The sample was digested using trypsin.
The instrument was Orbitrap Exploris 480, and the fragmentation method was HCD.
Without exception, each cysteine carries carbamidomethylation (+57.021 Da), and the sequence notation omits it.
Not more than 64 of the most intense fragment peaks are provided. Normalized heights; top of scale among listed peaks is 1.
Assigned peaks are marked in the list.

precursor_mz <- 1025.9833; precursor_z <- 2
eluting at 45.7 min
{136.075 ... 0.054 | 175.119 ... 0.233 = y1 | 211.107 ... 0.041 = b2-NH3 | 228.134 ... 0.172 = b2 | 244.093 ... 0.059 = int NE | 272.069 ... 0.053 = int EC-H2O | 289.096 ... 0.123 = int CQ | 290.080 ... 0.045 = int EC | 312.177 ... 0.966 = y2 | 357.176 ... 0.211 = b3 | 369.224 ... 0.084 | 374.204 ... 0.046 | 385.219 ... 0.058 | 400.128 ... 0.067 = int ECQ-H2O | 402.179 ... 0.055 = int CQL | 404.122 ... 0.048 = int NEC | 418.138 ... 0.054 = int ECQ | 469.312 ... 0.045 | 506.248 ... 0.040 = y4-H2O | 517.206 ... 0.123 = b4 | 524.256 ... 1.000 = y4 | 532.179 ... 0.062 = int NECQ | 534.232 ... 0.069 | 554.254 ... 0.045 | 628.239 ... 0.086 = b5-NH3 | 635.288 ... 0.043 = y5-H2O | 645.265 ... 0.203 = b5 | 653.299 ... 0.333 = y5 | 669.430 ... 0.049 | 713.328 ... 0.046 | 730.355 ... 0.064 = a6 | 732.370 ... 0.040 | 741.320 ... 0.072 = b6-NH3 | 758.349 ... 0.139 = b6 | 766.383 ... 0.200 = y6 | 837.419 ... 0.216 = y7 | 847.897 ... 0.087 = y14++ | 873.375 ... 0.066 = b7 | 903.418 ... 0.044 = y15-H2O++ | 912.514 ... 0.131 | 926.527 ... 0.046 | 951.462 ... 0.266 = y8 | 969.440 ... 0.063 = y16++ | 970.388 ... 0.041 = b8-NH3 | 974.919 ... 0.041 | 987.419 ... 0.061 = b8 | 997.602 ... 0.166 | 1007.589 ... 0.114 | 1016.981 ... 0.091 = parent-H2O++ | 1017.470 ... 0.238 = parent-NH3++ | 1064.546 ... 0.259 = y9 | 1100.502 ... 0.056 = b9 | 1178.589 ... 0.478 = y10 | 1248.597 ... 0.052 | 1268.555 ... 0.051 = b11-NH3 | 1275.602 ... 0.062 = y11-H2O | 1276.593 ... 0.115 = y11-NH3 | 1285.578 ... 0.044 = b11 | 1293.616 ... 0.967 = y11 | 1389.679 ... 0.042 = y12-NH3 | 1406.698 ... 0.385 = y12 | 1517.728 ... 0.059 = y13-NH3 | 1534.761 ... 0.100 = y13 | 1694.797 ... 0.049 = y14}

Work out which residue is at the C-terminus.
That is arginine (R).

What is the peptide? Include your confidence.
LNECQLN[Deamidated]NLNALEPDHR [confident]

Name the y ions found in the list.
y1, y2, y4, y5, y6, y7, y8, y9, y10, y11, y12, y13, y14 and y16.

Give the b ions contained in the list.
b2, b3, b4, b5, b6, b7, b8, b9 and b11.

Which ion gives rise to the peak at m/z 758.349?
Identity of m/z 758.349: b6 - the first 6 residues (LNECQL), charge 1+.